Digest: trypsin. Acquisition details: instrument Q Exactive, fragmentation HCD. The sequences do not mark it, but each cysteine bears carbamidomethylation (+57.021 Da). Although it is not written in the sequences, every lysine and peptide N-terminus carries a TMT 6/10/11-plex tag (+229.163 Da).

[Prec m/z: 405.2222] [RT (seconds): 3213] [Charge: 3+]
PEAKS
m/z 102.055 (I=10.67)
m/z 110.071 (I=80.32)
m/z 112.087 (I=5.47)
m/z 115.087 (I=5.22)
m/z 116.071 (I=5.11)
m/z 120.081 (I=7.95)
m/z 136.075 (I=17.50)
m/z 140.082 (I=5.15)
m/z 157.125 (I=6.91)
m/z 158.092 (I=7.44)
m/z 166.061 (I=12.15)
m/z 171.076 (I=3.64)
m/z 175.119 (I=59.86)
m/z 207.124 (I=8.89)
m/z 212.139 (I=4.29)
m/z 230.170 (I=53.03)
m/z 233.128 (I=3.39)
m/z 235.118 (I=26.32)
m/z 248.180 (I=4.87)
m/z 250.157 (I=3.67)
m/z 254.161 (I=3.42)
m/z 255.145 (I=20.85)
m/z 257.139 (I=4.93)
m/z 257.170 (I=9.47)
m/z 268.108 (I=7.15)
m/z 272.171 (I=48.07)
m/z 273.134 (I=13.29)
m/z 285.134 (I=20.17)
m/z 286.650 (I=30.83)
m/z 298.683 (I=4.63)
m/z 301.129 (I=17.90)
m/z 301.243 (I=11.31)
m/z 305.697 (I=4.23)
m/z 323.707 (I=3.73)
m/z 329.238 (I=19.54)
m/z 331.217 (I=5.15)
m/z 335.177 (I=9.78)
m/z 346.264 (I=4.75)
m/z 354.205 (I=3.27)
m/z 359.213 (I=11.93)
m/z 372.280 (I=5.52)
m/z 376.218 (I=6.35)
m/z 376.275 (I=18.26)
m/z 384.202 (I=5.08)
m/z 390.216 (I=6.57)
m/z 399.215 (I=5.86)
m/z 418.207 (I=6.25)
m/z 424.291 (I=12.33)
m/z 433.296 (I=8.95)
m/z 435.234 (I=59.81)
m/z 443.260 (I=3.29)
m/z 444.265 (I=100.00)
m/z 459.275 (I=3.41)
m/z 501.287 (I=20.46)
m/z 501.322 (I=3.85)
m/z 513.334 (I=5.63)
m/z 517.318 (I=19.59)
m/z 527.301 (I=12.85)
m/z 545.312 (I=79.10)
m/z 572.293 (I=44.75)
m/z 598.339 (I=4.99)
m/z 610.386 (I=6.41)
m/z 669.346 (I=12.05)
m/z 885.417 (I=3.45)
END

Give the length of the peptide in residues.
It has 8 residues.

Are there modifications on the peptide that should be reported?
No modification to report.

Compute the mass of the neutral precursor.
The calculation (m/z − 1.00728) × 3 returns 1212.645 Da.

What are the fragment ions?
ion	m/z
immonium H	110.071
immonium R-NH3	112.087
immonium Y	136.075
y1-NH3	158.092
y1	175.119
internal-PH-CO	207.124
whole tag	230.170
internal-PH	235.118
y2-H2O	254.161
y2-NH3	255.145
y2	272.171
internal-HY-CO	273.134
y4^2	286.650
internal-HY	301.129
a1	301.243
b1	329.238
y5^2	335.177
b5^2	390.216
prec-H2O^3	399.215
y3-NH3	418.207
y3	435.234
b2	444.265
a3	517.318
b3-H2O	527.301
b3	545.312
y4	572.293
y5	669.346
y7	885.417

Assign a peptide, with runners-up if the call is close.
VDTPHYPR 99%

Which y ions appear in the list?
y1, y2, y3, y4, y5 and y7.